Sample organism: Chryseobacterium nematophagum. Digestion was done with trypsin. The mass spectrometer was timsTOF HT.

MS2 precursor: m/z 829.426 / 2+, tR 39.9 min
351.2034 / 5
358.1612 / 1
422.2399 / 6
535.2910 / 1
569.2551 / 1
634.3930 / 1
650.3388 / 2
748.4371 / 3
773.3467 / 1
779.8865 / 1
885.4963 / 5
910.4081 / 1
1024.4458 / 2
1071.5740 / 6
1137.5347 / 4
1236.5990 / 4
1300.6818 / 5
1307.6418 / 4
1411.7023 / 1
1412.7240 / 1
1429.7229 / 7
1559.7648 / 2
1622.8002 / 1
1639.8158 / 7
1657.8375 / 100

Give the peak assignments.
351.20 is y3+ +FGK | 422.24 is y4+ +A | 634.39 is y6+ +LV | 748.44 is y7+ +N | 885.50 is y8+ +H | 1071.57 is y9+ +W | 1300.68 is y11+ +TQ | 1429.72 is y12+ +E | 779.89 is y13++ +E | 358.16 is b3+ +VEE | 773.35 is b6+ +TQW | 910.41 is b7+ +H | 1024.45 is b8+ +N | 1137.53 is b9+ +L | 1236.60 is b10+ +V | 1307.64 is b11+ +A | 1411.70 is y12-H2O+ | 569.26 is b5-H2O+ | 1657.84 is precursor+

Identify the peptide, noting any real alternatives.
VEETQWHNLVAFGK (very high, 99%)

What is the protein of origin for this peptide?
Single-stranded DNA-binding protein (ssb, A0A3M7TI54), residues 47 to 60.

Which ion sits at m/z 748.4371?
The signal at m/z 748.4371 corresponds to y7+, namely the last 7 residues (NLVAFGK), charge 1+.

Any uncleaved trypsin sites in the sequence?
Zero missed sites.